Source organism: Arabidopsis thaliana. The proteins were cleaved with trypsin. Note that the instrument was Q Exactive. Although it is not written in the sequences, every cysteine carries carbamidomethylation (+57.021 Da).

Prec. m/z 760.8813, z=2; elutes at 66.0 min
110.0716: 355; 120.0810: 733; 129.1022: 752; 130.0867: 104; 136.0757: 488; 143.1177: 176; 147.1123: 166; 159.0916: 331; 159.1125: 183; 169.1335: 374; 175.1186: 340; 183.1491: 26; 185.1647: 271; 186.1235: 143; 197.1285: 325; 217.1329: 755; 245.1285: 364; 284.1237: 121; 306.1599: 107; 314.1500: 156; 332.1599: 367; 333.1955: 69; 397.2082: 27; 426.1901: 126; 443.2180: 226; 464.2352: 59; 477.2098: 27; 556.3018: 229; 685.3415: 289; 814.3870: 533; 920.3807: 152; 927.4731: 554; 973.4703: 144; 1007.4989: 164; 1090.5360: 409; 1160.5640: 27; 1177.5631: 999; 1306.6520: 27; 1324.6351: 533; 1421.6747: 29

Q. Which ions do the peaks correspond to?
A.
y1: 175.1186
y2: 306.1599
y3: 443.2180
y4: 556.3018
y5: 685.3415
y6: 814.3870
y7: 927.4731
y7^2: 464.2352
y8: 1090.5360
y9: 1177.5631
y10: 1324.6351
y11: 1421.6747
b2: 197.1285
y3-NH3: 426.1901
a2: 169.1335
int. PF-CO: 217.1329
int. PF: 245.1285
int. PFS-H2O: 314.1500
int. PFS: 332.1599
imm(H): 110.0716
imm(F): 120.0810
imm(Y): 136.0757

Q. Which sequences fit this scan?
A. VPFSYLEEIHMR, near certain, 99%

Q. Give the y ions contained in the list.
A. y1, y2, y3, y4, y5, y6, y7, y8, y9, y10 and y11.